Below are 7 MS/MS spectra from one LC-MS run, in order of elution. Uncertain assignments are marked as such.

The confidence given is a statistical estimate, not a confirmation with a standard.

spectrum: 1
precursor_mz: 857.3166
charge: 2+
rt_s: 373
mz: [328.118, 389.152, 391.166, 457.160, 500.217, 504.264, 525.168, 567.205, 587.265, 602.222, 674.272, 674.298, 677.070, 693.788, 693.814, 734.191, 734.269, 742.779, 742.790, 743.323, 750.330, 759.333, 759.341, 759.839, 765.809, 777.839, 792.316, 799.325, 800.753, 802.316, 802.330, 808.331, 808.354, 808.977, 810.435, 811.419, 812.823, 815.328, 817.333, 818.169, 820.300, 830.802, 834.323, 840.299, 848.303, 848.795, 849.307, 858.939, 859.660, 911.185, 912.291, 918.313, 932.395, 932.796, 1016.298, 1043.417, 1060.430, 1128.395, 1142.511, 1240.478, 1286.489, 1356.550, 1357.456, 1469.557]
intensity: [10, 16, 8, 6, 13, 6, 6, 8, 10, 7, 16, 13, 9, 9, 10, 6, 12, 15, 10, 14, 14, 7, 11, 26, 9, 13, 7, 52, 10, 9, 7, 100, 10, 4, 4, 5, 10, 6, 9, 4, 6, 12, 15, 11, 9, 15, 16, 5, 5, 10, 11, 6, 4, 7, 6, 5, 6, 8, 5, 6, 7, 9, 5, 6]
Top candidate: NDKS(+79.97)EEEQSSS(+79.97)SVK (0.35); or NDKS(+79.97)EEEQSSSS(+79.97)VK (0.35); or NDKS(+79.97)EEEQSS(+79.97)SSVK (0.15); or NDKS(+79.97)EEEQS(+79.97)SSSVK (0.15)
The peaks do not settle the modification site.
Measured neutral mass: 1712.619 Da
Annotation for the first candidate: 808.331: precursor-98^2 | 674.272: y6 | 742.779: y12^2 | 848.795: precursor-17^2 | 500.217: y4 | 734.269: y12-17^2 | 912.291: b7 | 693.788: y12-98^2 | 848.303: precursor-18^2 | 802.330: y7 | 525.168: b4

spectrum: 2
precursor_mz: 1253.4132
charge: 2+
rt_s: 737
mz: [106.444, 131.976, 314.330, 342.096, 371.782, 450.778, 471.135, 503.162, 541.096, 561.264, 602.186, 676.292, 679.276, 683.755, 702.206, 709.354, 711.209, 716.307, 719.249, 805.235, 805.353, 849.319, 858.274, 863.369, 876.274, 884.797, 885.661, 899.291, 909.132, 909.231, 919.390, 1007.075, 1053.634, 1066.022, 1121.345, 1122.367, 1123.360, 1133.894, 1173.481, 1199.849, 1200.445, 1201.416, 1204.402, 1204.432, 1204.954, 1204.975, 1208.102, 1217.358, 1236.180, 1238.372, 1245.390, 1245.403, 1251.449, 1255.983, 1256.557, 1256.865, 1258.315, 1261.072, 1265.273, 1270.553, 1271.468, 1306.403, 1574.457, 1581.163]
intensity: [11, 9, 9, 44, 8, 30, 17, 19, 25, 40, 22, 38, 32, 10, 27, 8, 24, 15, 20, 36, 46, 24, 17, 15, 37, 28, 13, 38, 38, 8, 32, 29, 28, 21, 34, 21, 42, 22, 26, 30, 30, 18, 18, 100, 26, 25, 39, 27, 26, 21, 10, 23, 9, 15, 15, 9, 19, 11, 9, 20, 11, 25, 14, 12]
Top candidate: EDDEEEEDEDAS(+79.97)GGDQDQEER (0.90)
Modified residues: phosphorylation on S12
Intensity explained: 30%
Backbone bonds with an ion: 6 of 20
Measured neutral mass: 2504.812 Da
Annotation: 1204.432: precursor-98^2 | 342.096: b3-18 | 561.264: y4 | 676.292: y5 | 876.274: b7 | 919.390: y7 | 1217.358: b10-18 | 1173.481: y11-98 | 1306.403: b11 | 1122.367: y19-18^2 | 503.162: int(DEEE) | 471.135: b4-18 | 858.274: b7-18 | 1271.468: y11

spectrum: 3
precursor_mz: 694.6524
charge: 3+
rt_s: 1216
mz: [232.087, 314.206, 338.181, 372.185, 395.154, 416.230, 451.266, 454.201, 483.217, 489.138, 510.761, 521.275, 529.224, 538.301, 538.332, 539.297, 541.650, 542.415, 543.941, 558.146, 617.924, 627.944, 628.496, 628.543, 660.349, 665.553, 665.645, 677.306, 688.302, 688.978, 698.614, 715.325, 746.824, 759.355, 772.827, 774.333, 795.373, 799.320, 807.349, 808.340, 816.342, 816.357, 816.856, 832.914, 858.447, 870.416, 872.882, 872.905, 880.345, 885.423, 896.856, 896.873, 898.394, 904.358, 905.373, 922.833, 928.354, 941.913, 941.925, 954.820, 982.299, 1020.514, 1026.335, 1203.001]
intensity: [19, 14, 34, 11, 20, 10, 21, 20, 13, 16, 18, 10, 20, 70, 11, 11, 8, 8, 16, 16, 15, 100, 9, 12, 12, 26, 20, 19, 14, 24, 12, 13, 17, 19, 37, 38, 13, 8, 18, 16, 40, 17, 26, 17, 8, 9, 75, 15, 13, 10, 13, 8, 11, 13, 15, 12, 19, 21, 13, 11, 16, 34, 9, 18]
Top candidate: SLHLSPQEQSASY(+79.97)QDRR (0.85)
Modified residues: phosphorylation on Y13
Intensity explained: 43%
Backbone bonds with an ion: 7 of 16
Measured neutral mass: 2080.935 Da
Annotation: 627.944: y15^3 | 872.882: y14^2 | 538.301: b5 | 816.342: y13^2 | 772.827: y12^2 | 1020.514: b9 | 338.181: b3 | 688.978: precursor-17^3 | 451.266: b4 | 665.645: y16^3 | 510.761: b9^2 | 807.349: y13-18^2 | 489.138: int(SASY(+79.97)) | 904.358: y6 | 483.217: int(PQEQ) | 799.320: y5-18

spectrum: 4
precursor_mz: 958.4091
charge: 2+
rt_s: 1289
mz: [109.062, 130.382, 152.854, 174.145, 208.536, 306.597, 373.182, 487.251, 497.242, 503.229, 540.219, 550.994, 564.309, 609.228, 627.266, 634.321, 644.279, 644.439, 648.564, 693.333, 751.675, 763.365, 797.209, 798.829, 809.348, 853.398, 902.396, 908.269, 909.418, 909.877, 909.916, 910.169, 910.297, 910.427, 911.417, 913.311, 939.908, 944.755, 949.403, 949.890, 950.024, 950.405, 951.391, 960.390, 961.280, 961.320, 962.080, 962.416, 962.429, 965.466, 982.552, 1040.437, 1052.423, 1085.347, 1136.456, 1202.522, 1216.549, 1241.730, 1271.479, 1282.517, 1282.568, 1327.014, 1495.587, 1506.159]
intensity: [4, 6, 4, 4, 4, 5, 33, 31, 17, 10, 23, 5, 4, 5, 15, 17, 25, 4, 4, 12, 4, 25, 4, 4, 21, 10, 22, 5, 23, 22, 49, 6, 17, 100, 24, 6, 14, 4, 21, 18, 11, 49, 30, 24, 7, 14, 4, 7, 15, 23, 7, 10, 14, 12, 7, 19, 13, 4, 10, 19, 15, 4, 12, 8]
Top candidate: HSLNSSSAS(+79.97)TTEPDFQK (0.20); or HSLNSSS(+79.97)ASTTEPDFQK (0.20); or HSLNS(+79.97)SSASTTEPDFQK (0.20); or HS(+79.97)LNSSSASTTEPDFQK (0.15)
The peaks do not settle the modification site.
Measured neutral mass: 1914.804 Da
Annotation for the first candidate: 909.916: precursor-98^2 13C | 763.365: y6 | 909.418: precursor-98^2 | 965.466: y8 | 949.403: precursor-18^2 | 1282.517: b12 | 949.890: precursor-17^2 | 634.321: y5 | 1052.423: b10 | 853.398: b9-98 | 1136.456: b11-17

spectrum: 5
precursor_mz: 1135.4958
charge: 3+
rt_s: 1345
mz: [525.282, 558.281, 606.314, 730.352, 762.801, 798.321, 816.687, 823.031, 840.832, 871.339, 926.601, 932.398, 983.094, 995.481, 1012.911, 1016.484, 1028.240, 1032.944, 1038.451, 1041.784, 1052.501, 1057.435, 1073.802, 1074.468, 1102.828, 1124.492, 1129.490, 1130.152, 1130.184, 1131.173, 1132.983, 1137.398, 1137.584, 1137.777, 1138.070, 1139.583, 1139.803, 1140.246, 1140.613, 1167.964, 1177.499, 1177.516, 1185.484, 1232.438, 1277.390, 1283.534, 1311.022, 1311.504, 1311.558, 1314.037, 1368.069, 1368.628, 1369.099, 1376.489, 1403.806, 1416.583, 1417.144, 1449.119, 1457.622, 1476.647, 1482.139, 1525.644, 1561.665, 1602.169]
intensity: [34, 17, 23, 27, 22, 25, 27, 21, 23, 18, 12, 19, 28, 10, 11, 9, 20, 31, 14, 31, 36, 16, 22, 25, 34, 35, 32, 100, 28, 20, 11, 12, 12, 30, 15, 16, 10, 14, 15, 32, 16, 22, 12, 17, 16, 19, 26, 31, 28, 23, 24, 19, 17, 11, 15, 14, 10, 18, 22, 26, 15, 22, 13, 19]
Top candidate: NAVASVQNGPGGGPSSSSIGSASKSDESS(+79.97)TEETDK (0.15); or NAVASVQNGPGGGPSSSSIGSASKSDES(+79.97)STEETDK (0.15); or NAVASVQNGPGGGPSSSSIGSASKSDESSTEET(+79.97)DK (0.10); or NAVASVQNGPGGGPSSSSIGSASKSDESST(+79.97)EETDK (0.05)
The peaks do not settle the modification site.
Measured neutral mass: 3403.466 Da
Annotation for the first candidate: 1052.501: b12 | 1102.828: precursor-98^3 | 1129.490: precursor-18^3 | 1167.964: y23-18^2 | 1311.022: y27^2 | 1368.069: y28^2 | 840.832: y15^2 | 1012.911: y19^2 | 995.481: b11

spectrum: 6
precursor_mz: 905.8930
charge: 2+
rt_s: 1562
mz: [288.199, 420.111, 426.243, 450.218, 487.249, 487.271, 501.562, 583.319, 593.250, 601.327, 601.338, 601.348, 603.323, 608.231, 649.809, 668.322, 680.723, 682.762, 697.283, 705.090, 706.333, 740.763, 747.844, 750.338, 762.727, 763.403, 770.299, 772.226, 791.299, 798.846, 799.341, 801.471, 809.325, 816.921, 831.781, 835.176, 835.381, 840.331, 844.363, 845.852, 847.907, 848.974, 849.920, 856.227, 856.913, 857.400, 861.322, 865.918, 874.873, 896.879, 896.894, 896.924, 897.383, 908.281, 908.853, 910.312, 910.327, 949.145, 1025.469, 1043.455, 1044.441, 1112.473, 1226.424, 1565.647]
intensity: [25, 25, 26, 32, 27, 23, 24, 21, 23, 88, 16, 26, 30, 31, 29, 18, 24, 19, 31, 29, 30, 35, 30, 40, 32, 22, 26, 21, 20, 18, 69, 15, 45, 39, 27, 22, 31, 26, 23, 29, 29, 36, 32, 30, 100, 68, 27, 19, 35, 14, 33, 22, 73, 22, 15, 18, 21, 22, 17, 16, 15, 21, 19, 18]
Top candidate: VDNLTY(+79.97)RTS(+79.97)PDTLR (0.80); or VDNLT(+79.97)YRTS(+79.97)PDTLR (0.05)
The peaks do not settle the modification site.
Measured neutral mass: 1809.771 Da
Annotation for the first candidate: 856.913: precursor-98^2 | 601.327: y5 | 897.383: precursor-17^2 | 896.894: precursor-18^2 | 487.249: y4-17 | 288.199: y2 | 583.319: y5-18 | 1112.473: b9-98 | 798.846: y12^2 | 1025.469: y8 | 1043.455: b8

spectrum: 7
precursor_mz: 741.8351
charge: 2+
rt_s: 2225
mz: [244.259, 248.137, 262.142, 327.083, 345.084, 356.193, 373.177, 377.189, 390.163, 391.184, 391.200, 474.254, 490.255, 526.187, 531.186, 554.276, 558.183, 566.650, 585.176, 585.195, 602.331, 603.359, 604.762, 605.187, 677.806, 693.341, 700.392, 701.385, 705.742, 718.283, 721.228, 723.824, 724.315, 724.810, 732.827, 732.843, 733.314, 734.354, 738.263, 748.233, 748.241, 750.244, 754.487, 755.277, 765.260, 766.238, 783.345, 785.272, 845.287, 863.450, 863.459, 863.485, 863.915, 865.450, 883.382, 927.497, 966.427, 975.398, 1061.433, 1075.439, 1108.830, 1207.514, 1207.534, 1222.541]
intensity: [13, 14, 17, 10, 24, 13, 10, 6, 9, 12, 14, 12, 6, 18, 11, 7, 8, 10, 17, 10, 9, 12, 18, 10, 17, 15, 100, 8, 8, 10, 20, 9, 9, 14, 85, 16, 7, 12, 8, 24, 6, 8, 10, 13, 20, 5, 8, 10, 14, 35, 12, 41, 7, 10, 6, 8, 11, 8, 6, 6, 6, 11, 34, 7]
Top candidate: QFTY(+79.97)YPLVEDK (0.70); or QFT(+79.97)YYPLVEDK (0.25)
The peaks do not settle the modification site.
Measured neutral mass: 1481.656 Da
Annotation for the first candidate: 700.392: y6 | 732.827: precursor-18^2 | 863.450: y7 | 1207.534: y9 | 345.084: int(TY(+79.97)) | 765.260: b5-18 | 677.806: y10^2 | 262.142: y2 | 248.137: a2 | 391.184: y3 | 373.177: y3-18 | 975.398: b7-18 | 733.314: precursor-17^2 | 377.189: b3 | 490.255: y4

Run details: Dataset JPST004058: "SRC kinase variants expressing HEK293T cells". This one is from Homo sapiens. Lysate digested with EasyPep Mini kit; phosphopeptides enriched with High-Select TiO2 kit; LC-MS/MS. Sample conditions: strain: HEK293T; material: cell lysate; extract: TiO2 phosphopeptide enrichment. The proteins were cleaved with trypsin.